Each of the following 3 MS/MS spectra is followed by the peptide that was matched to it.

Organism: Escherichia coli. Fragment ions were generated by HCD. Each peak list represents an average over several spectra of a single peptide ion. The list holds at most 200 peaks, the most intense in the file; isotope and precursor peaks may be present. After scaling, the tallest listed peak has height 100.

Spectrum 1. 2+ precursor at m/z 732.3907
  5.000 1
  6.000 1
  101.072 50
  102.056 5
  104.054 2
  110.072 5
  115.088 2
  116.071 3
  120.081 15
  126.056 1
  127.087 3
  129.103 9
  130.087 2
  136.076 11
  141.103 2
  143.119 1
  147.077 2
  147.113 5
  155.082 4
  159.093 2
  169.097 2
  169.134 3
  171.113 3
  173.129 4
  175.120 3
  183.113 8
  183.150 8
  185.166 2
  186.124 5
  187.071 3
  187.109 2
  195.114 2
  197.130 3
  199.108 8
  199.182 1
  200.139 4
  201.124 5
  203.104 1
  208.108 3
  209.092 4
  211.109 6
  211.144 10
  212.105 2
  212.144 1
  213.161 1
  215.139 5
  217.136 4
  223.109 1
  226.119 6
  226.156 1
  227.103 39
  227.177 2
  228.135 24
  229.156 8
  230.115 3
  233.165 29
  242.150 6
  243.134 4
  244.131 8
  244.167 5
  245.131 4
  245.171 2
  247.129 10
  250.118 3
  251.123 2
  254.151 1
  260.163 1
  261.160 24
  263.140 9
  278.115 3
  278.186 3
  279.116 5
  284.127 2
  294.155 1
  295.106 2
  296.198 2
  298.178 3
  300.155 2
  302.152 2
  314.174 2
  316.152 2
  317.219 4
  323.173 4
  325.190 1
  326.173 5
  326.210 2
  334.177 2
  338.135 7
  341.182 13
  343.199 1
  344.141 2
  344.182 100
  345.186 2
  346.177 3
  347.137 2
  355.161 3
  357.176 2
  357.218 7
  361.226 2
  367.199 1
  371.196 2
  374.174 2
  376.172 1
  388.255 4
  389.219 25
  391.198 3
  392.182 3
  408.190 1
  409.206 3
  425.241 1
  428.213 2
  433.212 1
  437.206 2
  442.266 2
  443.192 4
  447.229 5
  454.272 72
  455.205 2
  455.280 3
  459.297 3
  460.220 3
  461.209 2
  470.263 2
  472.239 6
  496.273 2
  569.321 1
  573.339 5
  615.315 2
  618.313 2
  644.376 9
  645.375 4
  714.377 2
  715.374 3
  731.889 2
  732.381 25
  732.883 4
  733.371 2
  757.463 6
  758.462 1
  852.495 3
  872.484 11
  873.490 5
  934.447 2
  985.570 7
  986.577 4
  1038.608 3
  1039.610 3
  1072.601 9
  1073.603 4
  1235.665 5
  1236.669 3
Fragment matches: 147.113 is y1+ +K | 317.219 is y3+ +GI | 388.255 is y4+ +A | 459.297 is y5+ +A | 573.339 is y6+ +N | 644.376 is y7+ +A | 757.463 is y8+ +I | 872.484 is y9+ +D | 985.570 is y10+ +L | 1072.601 is y11+ +S | 1235.665 is y12+ +Y | 392.182 is b3+ +LN(+0.98)Y | 129.103 is y1-H2O+ | 130.087 is y1-NH3+ | 442.266 is y5-NH3+ | 314.174 is y7-NH3++ | 211.109 is b2-H2O+ | 374.174 is b3-H2O+ | 201.124 is a2+ | 136.076 is imm Y | 645.375 is y7+ iso1 | 758.462 is y8+ iso1 | 873.490 is y9+ iso1 | 986.577 is y10+ iso1 | 1073.603 is y11+ iso1 | 1236.669 is y12+ iso1
Top candidate: LN(+0.98)YSLDIANAAGIK
Assignment confidence: 0.90
Protein match: Ferric enterobactin transport protein FepE (fepE, P26266)

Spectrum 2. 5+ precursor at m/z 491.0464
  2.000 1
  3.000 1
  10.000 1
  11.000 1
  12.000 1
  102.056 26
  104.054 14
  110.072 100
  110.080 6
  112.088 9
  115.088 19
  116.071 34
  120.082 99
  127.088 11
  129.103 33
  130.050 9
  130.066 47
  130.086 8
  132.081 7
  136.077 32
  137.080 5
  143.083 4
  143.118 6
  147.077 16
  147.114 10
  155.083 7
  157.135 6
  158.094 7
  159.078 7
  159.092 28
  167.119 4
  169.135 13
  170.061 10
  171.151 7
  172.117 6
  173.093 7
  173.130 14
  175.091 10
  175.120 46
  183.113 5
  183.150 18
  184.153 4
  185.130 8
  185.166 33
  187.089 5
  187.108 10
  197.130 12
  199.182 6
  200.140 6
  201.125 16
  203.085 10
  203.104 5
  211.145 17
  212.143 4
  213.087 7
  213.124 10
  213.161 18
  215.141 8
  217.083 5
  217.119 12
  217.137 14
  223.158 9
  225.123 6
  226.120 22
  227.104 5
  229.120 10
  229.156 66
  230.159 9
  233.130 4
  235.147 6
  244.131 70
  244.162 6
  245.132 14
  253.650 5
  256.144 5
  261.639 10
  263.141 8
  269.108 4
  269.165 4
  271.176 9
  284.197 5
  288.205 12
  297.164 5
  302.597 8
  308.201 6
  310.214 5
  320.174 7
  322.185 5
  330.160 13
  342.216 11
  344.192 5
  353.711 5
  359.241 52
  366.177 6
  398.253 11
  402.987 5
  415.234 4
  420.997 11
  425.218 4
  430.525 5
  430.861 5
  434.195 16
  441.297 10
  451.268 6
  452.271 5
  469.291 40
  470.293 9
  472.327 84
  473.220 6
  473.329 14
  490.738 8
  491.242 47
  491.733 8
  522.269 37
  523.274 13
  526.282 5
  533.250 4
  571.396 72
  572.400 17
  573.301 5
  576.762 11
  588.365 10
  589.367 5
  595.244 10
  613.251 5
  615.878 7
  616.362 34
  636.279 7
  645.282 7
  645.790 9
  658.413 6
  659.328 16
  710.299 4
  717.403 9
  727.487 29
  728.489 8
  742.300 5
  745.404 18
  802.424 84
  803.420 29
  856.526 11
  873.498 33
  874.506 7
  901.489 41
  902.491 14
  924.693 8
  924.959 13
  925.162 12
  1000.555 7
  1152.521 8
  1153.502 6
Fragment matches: 175.120 is y1+ +R | 425.218 is y3+ +YS | 522.269 is y4+ +P | 261.639 is y4++ | 659.328 is y5+ +H | 533.250 is y9++ | 1152.521 is y10+ +S | 576.762 is y10++ | 645.282 is y11++ +H | 430.525 is y11+++ | 201.125 is b2+ +LS | 451.268 is b4+ +HL | 158.094 is y1-NH3+ | 636.279 is y11-H2O++ | 183.113 is b2-H2O+ | 320.174 is b3-H2O+ | 173.130 is a2+ | 104.054 is imm M | 110.072 is imm H | 112.088 is imm R-NH3 | 136.077 is imm Y | 159.092 is imm W | 137.080 is imm Y iso1 | 430.861 is y11+++ iso1 | 523.274 is y4+ iso1 | 645.790 is y11++ iso1
Top candidate: LSHLPWAMLLHSGYADHPYSR
Assignment confidence: 0.90
Protein match: Aminodeoxychorismate synthase component 1 (pabB, P05041)

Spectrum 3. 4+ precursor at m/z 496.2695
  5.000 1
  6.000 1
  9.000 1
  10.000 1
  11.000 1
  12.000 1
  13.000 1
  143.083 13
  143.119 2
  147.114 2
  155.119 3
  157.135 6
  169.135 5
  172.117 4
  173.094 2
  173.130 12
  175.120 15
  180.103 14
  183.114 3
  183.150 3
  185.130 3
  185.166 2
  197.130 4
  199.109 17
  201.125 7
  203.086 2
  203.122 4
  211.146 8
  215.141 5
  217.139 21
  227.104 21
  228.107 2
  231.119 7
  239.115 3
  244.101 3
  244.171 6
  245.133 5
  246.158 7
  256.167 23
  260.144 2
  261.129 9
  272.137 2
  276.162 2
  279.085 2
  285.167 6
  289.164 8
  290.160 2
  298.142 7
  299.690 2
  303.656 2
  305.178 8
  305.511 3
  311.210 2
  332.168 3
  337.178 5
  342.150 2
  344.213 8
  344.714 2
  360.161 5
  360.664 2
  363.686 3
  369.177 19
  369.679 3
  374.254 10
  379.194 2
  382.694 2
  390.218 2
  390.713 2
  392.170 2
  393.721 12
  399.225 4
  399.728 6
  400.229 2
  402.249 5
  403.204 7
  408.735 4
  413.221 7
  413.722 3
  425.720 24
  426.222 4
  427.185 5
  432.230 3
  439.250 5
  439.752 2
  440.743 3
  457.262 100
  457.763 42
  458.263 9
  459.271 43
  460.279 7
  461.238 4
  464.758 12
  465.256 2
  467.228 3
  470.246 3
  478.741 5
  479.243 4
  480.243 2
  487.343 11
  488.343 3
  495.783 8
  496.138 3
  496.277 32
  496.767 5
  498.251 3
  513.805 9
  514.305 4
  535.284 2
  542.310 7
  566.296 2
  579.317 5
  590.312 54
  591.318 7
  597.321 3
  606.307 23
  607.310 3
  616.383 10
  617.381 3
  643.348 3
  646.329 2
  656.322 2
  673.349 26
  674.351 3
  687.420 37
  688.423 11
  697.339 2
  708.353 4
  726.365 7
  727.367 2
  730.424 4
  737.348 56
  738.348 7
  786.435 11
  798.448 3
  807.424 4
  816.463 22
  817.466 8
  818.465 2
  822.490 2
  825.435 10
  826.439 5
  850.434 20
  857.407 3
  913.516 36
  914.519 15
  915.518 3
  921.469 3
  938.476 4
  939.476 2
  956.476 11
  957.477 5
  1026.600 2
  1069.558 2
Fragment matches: 175.120 is y1+ +R | 246.158 is y2+ +A | 374.254 is y3+ +K | 487.343 is y4+ +I | 244.171 is y4++ | 616.383 is y5+ +E | 687.420 is y6+ +A | 344.213 is y6++ | 816.463 is y7+ +E | 408.735 is y7++ | 913.516 is y8+ +P | 457.262 is y8++ | 305.178 is y8+++ | 1026.600 is y9+ +I | 513.805 is y9++ | 260.144 is b2+ +MK | 498.251 is b4+ +HT | 597.321 is b5+ +V | 726.365 is b6+ +E | 363.686 is b6++ | 825.435 is b7+ +V | 413.221 is b7++ | 956.476 is b8+ +M | 478.741 is b8++ | 1069.558 is b9+ +I | 535.284 is b9++ | 299.690 is y5-H2O++ | 798.448 is y7-H2O+ | 399.728 is y7-H2O++ | 379.194 is b3-H2O+ | 290.160 is b5-H2O++ | 708.353 is b6-H2O+ | 807.424 is b7-H2O+ | 496.277 is prec++++ | 298.142 is PEA internal | 342.150 is EVM-H2O internal | 360.161 is EVM internal | 427.185 is PEAE internal | 467.228 is HTVE internal | 305.511 is y8+++ iso1 | 344.714 is y6++ iso1 | 400.229 is y7-H2O++ iso1 | 413.722 is b7++ iso1 | 457.763 is y8++ iso1 | 458.263 is y8++ iso2 | 479.243 is b8++ iso1 | 488.343 is y4+ iso1 | 514.305 is y9++ iso1 | 617.381 is y5+ iso1 | 688.423 is y6+ iso1 | 727.367 is b6+ iso1 | 817.466 is y7+ iso1 | 818.465 is y7+ iso2 | 826.439 is b7+ iso1 | 914.519 is y8+ iso1 | 915.518 is y8+ iso2 | 957.477 is b8+ iso1
Top candidate: MKHTVEVMIPEAEIKAR
Assignment confidence: 0.99
Protein match: Hypoxanthine phosphoribosyltransferase (hpt, P0A9M2)